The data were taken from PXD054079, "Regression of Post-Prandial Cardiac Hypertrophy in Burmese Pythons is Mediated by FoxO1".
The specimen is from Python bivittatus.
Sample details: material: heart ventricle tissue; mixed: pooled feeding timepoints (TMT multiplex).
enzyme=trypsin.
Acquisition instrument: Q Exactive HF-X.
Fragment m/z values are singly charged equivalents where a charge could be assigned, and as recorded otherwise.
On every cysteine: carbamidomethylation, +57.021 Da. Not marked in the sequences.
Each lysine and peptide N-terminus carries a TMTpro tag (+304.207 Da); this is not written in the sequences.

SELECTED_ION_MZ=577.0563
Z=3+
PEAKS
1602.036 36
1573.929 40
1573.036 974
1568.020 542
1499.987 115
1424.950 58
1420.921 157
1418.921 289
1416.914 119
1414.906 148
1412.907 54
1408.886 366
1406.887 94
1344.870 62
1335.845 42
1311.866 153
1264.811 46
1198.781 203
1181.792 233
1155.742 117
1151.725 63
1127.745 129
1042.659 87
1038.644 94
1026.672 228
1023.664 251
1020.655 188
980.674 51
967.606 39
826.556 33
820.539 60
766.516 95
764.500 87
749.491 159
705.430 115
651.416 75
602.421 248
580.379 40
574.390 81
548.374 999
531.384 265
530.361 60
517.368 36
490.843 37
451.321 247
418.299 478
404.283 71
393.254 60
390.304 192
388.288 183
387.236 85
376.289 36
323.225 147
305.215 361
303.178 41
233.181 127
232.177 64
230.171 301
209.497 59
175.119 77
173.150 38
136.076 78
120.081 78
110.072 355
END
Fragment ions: 120.081 imm F | 305.215 cleaved tag | 390.304 a1 | 418.299 b1 | 451.321 y1 | 490.843 y3++ | 530.361 y2-H2O | 531.384 b2 | 548.374 y2 | 602.421 b3 | 651.416 int AFK | 749.491 b4 | 764.500 int IAFK | 980.674 y3 | 1127.745 y4 | 1181.792 b5 | 1198.781 y5 | 1311.866 y6
What it could be:
- IIAFKPK (prob. 50%)
- LIAFKPK (prob. 50%)
Measured neutral mass: 1728.147 Da